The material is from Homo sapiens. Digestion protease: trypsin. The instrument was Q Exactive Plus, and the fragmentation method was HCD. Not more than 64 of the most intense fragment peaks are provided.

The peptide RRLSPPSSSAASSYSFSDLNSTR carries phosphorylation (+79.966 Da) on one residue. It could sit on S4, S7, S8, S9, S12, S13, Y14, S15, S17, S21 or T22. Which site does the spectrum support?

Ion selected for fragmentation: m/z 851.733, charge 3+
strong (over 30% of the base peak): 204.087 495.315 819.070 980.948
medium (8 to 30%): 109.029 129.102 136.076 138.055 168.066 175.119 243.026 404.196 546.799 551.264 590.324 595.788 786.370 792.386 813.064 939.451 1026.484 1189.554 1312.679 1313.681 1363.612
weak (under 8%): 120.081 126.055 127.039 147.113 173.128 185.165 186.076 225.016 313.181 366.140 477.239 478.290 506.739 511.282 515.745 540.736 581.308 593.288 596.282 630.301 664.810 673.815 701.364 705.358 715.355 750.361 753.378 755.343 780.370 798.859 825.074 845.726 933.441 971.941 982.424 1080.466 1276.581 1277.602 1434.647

Result: site S4, RRLS(ph)PPSSSAASSYSFSDLNSTR. b4 at 593.288 and y19^2+ at 980.948: consistent with S4, not with S7. When tested against b4 at 593.288 and y19^2+ at 980.948, the placement at S4 holds and the placement at S8 does not. Checked against b4 at 593.288 and y19^2+ at 980.948: S4 fits, no fit for S9.

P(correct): 0.98
Assigned peaks:
- y1, 175.12
- y4, 477.24
- y5, 590.32
- y6, 705.36
- y7, 792.39
- y8, 939.45
- y9, 1026.48
- y10, 1189.55
- y11, 1276.58
- y12, 1363.61
- y13, 1434.65
- y19^2+, 980.95
- b4, 593.29
- b11^2+, 595.79
- b12, 1277.60
- b18^2+, 982.42
- y19-18^2+, 971.94
- b4-98, 495.32
- b9-18^2+, 515.75
- b10-98^2+, 511.28
- b10-18^2+, 551.26
- b11-98^2+, 546.80
- b12-18^2+, 630.30
- b13-18^2+, 673.82
- b14-98^2+, 715.36
- b14-18^2+, 755.34
- b15-18^2+, 798.86
- b18-98^2+, 933.44
- precursor-98^3+, 819.07
- precursor-18^3+, 845.73
- imm(F), 120.08
- imm(Y), 136.08